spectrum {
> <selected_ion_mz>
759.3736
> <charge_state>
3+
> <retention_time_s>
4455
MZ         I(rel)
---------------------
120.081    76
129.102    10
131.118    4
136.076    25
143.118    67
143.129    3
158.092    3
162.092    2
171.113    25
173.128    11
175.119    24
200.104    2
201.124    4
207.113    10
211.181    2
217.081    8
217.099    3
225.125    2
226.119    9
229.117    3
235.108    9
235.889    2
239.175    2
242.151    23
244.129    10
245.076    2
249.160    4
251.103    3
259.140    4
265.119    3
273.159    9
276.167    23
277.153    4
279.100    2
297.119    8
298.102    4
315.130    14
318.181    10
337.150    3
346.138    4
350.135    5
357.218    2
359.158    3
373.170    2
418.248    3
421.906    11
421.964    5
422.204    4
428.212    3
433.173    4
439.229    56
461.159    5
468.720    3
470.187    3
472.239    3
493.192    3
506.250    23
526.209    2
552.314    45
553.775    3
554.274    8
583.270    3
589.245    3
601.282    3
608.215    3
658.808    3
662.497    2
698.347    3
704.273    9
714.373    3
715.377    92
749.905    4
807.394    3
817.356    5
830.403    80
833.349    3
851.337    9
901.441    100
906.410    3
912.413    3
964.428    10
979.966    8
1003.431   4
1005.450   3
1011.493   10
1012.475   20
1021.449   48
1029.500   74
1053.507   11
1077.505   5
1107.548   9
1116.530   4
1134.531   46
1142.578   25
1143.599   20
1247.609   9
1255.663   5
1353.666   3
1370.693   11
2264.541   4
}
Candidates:
- GIFSEEDKDIIQADYLYTR	0.99
Calculated mass: 2275.1008 Da; Cleavages seen: 14 of 18; Protein match: Protein adenylyltransferase FICD (FICD, Q9BVA6); Location: 147-165; Order not shown by the fragments: G1-I2, S4-D7
Fragment ions: y7 901.441; y5 715.377; y6 830.403; imm F 120.081; y8 1029.500; a2 143.118; y3 439.229; b9 1021.449; b10 1134.531; y4 552.314; y9 1142.578; imm Y 136.076; b2 171.113; y1 175.119; internal IQ 242.151; y8-H2O 2+ 506.250; y2 276.167; y8-NH3 1012.475; internal QAD 315.130; y11 1370.693; y17 2+ 1053.507; y8-H2O 1011.493; internal FS-CO 207.113; internal DK 244.129; b3 318.181; b11 1247.609; internal FS 235.108; internal SE 217.081; y16 2+ 979.966; y10 1255.663; internal ADY 350.135; y3-NH3 422.204; b9-H2O 1003.431; y2-NH3 259.140; internal DI-CO 201.124; y12 2+ 749.905; internal YL-CO 249.160; b10-H2O 1116.530; internal YL 277.153; internal DKD 359.158; y11-NH3 1353.666; internal YT 265.119; internal FSEE 493.192; y5-NH3 698.347; y1-NH3 158.092; internal DKDI 472.239; internal IQAD 428.212; internal DI 229.117; internal DY-CO 251.103; internal EDK 373.170; internal DY 279.100; internal QA 200.104; internal ED 245.076

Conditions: Sample origin: Homo sapiens. The study profiles proteins AMPylated by the human Fic enzyme HYPE in mammalian cell lysate using chemoproteomic ATP analogue probes and quantitative mass spectrometry. Runs compare lysates treated with different enzyme forms, probe against natural ATP, and titration series of ATP competitor and dilution. The sample: method: LC-MS/MS Q Exactive. Fragmentation type: HCD.